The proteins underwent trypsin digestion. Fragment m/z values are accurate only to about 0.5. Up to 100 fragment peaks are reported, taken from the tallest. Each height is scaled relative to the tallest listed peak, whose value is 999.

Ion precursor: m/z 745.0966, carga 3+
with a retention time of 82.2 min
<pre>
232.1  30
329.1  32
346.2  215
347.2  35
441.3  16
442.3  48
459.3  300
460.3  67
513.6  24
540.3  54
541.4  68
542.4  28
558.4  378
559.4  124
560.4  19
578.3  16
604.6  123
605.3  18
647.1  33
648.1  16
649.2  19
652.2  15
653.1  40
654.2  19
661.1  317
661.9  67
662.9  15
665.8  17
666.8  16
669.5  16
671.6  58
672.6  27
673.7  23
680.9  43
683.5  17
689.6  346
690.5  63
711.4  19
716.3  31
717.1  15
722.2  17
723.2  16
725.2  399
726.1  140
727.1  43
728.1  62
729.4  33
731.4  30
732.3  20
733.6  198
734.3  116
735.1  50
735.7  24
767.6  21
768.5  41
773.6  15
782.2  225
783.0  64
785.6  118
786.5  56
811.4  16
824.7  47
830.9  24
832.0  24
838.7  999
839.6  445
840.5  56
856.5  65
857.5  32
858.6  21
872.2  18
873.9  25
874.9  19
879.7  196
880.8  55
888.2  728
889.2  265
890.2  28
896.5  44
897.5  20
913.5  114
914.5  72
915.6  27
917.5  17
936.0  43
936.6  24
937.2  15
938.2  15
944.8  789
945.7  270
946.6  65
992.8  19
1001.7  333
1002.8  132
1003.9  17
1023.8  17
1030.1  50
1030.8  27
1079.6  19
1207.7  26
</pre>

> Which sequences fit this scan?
{"GIGLAIAHQFAQLGANIVLNGR": 0.90}

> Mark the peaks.
232.1: y2 +GR
346.2: y3 +N
459.3: y4 +L
558.4: y5 +V
671.6: y6 +I
785.6: y7 +N
856.5: y8 +A
913.5: y9 +G
733.6: b8
1079.6: b11 +QFA
1207.7: b12 +Q
604.6: b12^2
661.1: b13^2 +L
689.6: b14^2 +G
725.2: b15^2 +A
782.2: b16^2 +N
838.7: b17^2 +I
888.2: b18^2 +V
944.8: b19^2 +L
1001.7: b20^2 +N
1030.1: b21^2 +G
541.4: y5-NH3
768.5: y7-NH3
896.5: y9-NH3
460.3: y4 M+1
542.4: y5-NH3 M+1
559.4: y5 M+1
672.6: y6 M+1
786.5: y7 M+1
857.5: y8 M+1
897.5: y9-NH3 M+1
914.5: y9 M+1

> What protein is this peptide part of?
3-oxoacyl-[acyl-carrier-protein] reductase (fabG_2, A0AB38VPA0, Streptococcus agalactiae), residues 16 to 37 (shared; other genes: 1).

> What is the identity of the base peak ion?
m/z 838.7 = b17^2; the first 17 residues (GIGLAIAHQFAQLGANI), charge 2+.

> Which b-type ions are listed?
b8, b11, b12, b13, b14, b15, b16, b17, b18, b19, b20 and b21.